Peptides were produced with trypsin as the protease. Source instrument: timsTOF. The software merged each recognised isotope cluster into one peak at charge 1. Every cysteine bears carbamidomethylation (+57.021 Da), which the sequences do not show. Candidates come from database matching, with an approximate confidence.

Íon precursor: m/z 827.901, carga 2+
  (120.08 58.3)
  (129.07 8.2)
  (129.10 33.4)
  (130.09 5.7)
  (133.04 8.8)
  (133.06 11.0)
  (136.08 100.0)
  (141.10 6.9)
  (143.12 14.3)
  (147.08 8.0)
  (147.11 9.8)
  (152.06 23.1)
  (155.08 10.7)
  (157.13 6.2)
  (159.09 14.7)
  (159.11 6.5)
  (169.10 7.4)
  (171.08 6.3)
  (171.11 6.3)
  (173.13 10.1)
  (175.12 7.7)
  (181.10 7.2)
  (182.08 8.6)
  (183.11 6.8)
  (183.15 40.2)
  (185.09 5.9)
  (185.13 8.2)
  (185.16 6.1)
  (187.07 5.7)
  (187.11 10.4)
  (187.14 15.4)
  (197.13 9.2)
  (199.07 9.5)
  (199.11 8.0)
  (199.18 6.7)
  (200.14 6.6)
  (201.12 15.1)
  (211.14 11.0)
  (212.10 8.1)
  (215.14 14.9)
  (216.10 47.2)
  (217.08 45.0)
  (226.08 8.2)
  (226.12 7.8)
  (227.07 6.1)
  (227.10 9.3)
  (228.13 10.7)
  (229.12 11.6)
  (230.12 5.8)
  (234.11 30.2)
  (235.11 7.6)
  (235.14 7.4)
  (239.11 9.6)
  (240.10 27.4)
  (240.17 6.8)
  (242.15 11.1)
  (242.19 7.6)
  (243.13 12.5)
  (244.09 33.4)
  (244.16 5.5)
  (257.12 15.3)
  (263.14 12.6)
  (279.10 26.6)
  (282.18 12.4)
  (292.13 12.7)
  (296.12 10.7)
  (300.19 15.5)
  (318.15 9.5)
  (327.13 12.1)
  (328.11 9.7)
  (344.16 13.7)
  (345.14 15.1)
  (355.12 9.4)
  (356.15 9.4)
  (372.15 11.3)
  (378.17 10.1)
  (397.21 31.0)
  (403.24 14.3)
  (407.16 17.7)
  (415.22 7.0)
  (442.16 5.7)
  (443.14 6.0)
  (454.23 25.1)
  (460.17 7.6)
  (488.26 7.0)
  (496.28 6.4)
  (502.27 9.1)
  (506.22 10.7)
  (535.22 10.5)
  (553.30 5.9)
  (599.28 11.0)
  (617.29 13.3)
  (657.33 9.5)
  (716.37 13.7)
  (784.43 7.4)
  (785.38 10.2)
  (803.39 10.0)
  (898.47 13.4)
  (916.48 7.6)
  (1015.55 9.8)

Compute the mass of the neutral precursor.
A neutral mass of 1653.787 Da follows from (m/z − 1.00728) × 2.

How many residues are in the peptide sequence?
It contains 15 residues.

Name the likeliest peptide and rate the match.
1. YGPIADVSIVYDQQS (confidence 99%)

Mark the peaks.
immonium Y 136.08, y2-H2O 216.10, y2-NH3 217.08, int. PIAD 397.21, y2 234.11, int. YDQ 407.16, y3-NH3 345.14, b7 716.37, y3-H2O 344.16, b9-H2O 898.47, b6 617.29, int. PIA 282.18, b6-H2O 599.28, int. VYDQ 506.22, int. YDQQ 535.22, b8-H2O 785.38, int. VYD 378.17, b8 803.39, b10 1015.55, b3 318.15, b5 502.27, b9 916.48, y4-NH3 460.17, int. DVSI 415.22, int. PIADV 496.28

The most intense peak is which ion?
Ion immonium Y is the peak at m/z 136.08: the immonium ion of tyrosine.

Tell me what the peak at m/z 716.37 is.
The identity of the m/z 716.37 peak is b7: the first 7 residues (YGPIADV), charge 1+.

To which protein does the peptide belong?
Transformer-2 protein homolog beta (Tra2b, P62996), residues 141 to 155.

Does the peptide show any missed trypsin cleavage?
Missed cleavages: none.